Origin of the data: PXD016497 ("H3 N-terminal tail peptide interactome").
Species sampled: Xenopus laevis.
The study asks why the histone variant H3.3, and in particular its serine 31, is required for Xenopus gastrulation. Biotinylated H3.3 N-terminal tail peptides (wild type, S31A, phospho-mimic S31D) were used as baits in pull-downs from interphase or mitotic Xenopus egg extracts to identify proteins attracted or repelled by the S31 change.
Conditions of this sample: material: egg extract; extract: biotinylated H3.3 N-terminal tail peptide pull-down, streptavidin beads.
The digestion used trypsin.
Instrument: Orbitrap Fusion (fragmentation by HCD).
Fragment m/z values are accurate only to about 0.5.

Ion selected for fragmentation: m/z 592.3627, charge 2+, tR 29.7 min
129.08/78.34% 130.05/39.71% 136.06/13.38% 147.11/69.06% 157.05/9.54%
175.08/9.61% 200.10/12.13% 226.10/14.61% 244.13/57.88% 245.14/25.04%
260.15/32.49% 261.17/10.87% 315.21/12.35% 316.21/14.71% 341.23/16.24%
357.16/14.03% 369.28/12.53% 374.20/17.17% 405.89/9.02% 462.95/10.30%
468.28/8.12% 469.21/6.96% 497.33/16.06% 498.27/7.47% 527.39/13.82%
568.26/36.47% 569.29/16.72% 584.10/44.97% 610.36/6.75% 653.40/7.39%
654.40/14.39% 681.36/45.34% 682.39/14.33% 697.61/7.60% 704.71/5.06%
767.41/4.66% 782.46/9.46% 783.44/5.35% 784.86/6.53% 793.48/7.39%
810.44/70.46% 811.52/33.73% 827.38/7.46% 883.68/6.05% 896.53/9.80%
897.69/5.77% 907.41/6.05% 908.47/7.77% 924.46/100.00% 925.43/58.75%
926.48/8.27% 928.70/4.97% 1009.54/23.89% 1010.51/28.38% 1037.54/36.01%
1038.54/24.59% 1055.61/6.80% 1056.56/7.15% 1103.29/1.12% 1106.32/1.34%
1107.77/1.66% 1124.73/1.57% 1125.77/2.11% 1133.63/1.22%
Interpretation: RVLQALENLK
How sure: 0.99
Modified residues: none | Formula: C52H94N16O15 | Calculated mass: 1182.7085 Da | Backbone bonds with an ion: 7 of 9 | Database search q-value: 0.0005 | Protein match: Small ribosomal subunit protein eS19 (XELAEV_18036222mg, A0A974CHY9)
Annotated peaks:
129.08/78.34%[a1+] 130.05/39.71%[unassigned] 136.06/13.38%[unassigned] 147.11/69.06%[y1+] 157.05/9.54%[unassigned]
175.08/9.61%[unassigned] 200.10/12.13%[unassigned] 226.10/14.61%[unassigned] 244.13/57.88%[unassigned] 245.14/25.04%[unassigned]
260.15/32.49%[y2+] 261.17/10.87%[unassigned] 315.21/12.35%[unassigned] 316.21/14.71%[unassigned] 341.23/16.24%[a3+]
357.16/14.03%[y3-NH3+] 369.28/12.53%[b3+] 374.20/17.17%[y3+] 405.89/9.02%[b7++] 462.95/10.30%[b8++]
468.28/8.12%[unassigned] 469.21/6.96%[unassigned] 497.33/16.06%[b4+] 498.27/7.47%[unassigned] 527.39/13.82%[unassigned]
568.26/36.47%[b5+] 569.29/16.72%[b5+ isotope] 584.10/44.97%[unassigned] 610.36/6.75%[unassigned] 653.40/7.39%[a6+]
654.40/14.39%[unassigned] 681.36/45.34%[b6+] 682.39/14.33%[b6+ isotope] 697.61/7.60%[unassigned] 704.71/5.06%[unassigned]
767.41/4.66%[unassigned] 782.46/9.46%[a7+] 783.44/5.35%[unassigned] 784.86/6.53%[unassigned] 793.48/7.39%[b7-NH3+]
810.44/70.46%[b7+] 811.52/33.73%[b7+ isotope] 827.38/7.46%[unassigned] 883.68/6.05%[unassigned] 896.53/9.80%[a8+]
897.69/5.77%[unassigned] 907.41/6.05%[b8-NH3+] 908.47/7.77%[unassigned] 924.46/100.00%[b8+] 925.43/58.75%[b8+ isotope]
926.48/8.27%[unassigned] 928.70/4.97%[unassigned] 1009.54/23.89%[y9-H2O+ or a9+] 1010.51/28.38%[y9-NH3+] 1037.54/36.01%[b9+]
1038.54/24.59%[b9+ isotope] 1055.61/6.80%[unassigned] 1056.56/7.15%[unassigned] 1103.29/1.12%[unassigned] 1106.32/1.34%[unassigned]
1107.77/1.66%[unassigned] 1124.73/1.57%[unassigned] 1125.77/2.11%[unassigned] 1133.63/1.22%[unassigned]